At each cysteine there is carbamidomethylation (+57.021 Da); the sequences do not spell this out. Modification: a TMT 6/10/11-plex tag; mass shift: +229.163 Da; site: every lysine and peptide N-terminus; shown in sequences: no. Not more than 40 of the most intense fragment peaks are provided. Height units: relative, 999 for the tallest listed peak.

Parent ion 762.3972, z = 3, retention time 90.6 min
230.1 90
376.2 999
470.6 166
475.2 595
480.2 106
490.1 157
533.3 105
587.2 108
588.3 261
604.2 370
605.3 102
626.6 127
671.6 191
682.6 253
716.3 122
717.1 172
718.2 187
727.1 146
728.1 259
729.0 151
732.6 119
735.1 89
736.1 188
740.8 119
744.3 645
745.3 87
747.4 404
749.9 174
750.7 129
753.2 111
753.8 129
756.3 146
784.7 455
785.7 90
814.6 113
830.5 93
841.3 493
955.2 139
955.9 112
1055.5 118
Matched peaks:
  376.2 y1
  490.1 y2
  587.2 y3-NH3
  604.2 y3
  605.3 y3 13C
  671.6 b9^2+
  717.1 y4
  718.2 b4-H2O
  728.1 b10^2+
  736.1 b4
  756.3 p-H2O^3+
  784.7 b11^2+
  830.5 y5
  841.3 b12^2+
  955.2 b14^2+
Possible identities: {"MDYPEM(ox)GICIIINNK": 0.75, "M(ox)DYPEMGICIIINNK": 0.15}
These differ only in where the modification sits.
Source protein: Caspase-3 (Casp3, P70677)
Observed mass: 2284.170 Da

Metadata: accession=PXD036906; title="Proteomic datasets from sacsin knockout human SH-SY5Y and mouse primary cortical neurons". Organism(s): Mus musculus. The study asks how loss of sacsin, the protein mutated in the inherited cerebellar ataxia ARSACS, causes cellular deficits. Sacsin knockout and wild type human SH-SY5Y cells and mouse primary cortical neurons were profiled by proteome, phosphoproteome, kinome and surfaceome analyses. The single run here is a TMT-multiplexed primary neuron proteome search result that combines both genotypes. Proteins were digested with trypsin. Precursors were fragmented using CID. Fragments were measured at unit resolution, so match them within 0.5 m/z.